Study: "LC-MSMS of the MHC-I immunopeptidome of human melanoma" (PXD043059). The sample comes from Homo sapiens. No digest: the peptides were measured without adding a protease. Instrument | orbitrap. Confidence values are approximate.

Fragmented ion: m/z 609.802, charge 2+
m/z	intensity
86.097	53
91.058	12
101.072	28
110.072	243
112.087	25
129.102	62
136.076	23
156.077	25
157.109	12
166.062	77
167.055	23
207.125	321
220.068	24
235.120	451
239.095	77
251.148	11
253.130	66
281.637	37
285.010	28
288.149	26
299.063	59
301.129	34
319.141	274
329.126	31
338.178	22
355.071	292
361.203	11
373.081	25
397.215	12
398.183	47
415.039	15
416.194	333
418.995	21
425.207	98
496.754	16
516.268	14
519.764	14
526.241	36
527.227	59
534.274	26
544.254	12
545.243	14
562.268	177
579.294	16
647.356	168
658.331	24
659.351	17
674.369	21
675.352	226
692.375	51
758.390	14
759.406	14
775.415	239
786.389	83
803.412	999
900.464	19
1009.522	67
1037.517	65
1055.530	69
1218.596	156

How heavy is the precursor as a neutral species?
1217.589 Da, which is the difference m/z − 1.00728 multiplied by 2.

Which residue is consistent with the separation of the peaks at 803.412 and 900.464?
A gap of 97.052 fits proline (P), residue mass 97.053.

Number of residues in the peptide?
9 residues in total.

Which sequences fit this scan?
RMHHIQPHY (prob. 99%)

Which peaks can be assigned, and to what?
{"imm L/I": 86.10, "imm Q": 101.07, "imm H": 110.07, "imm R-NH3": 112.09, "imm Y": 136.08, "internal PH-CO": 207.13, "internal PH": 235.12, "b4^2": 281.64, "b2": 288.15, "y2-H2O": 301.13, "y2": 319.14, "b5^2": 338.18, "a3": 397.22, "y3-H2O": 398.18, "y3": 416.19, "b3": 425.21, "internal HHIQ": 516.27, "y4-H2O": 526.24, "y4-NH3": 527.23, "a4": 534.27, "y4": 544.25, "b4-NH3": 545.24, "b4": 562.27, "a5": 647.36, "b5-NH3": 658.33, "b5": 675.35, "a6": 775.42, "b6-NH3": 786.39, "b6": 803.41, "b7": 900.46, "a8": 1009.52, "b8": 1037.52, "parent": 1218.60}

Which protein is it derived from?
Mediator of RNA polymerase II transcription subunit 23 (MED23, Q9ULK4), residues 611 to 619.

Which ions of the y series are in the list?
y2, y3 and y4.

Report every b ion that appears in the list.
b2, b3, b4, b5, b6, b7 and b8.

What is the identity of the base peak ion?
Ion: b6. m/z: 803.412. Corresponds to the first 6 residues (RMHHIQ), charge 1+.